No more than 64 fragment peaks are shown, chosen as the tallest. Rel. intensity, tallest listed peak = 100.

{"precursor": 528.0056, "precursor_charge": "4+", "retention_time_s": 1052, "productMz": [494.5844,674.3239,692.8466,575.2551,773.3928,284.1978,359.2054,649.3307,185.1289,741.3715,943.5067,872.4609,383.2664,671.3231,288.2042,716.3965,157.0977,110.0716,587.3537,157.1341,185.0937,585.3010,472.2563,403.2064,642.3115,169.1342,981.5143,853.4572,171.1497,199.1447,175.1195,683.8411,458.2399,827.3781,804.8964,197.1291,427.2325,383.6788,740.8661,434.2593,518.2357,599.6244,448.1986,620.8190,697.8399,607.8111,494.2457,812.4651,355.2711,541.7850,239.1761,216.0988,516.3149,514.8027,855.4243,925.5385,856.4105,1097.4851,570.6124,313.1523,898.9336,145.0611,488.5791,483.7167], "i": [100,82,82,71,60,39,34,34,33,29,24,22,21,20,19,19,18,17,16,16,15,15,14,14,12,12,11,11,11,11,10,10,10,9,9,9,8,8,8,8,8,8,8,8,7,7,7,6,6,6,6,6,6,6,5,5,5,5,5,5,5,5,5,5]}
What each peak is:
- y1, 175.1195
- y3, 359.2054
- y8(2+), 458.2399
- y11(2+), 607.8111
- y13(2+), 740.8661
- y13(3+), 494.2457
- y15(2+), 804.8964
- y16(2+), 855.4243
- y16(3+), 570.6124
- y17(2+), 898.9336
- y17(3+), 599.6244
- y19(3+), 642.3115
- y20(3+), 671.3231
- b2, 185.0937
- b4, 313.1523
- b9(2+), 383.6788
- b10(2+), 448.1986
- b11(2+), 483.7167
- b15(3+), 488.5791
- a2, 157.0977
- imm(H), 110.0716
Sequence: PSGASTGAHEAVELRDGDPSR
Probability: 0.99
Other contenders: none
PTMs: none; Backbone bonds with an ion: 13 of 20; Protein match: Enolase (eno, A0A1M6C4K1); Protein positions: 39-59; Residues whose order the peaks leave open: G3-A4, G7-A8, V12-E13, L14-R15, D16-D18, P19-S20

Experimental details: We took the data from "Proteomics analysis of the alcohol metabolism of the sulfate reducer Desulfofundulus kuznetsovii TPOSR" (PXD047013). Sample source (organism): Desulfofundulus sp. TPOSR. Recorded for this sample: strain: TPOSR (DSM 110707); genome: GCF_011393055.1; material: cells; treatment: lactate (20 mM) as electron donor; time: mid-exponential phase. Enzyme used for proteolysis: trypsin. The measurements used Orbitrap Exploris 480 as the mass spectrometer and HCD for fragmentation.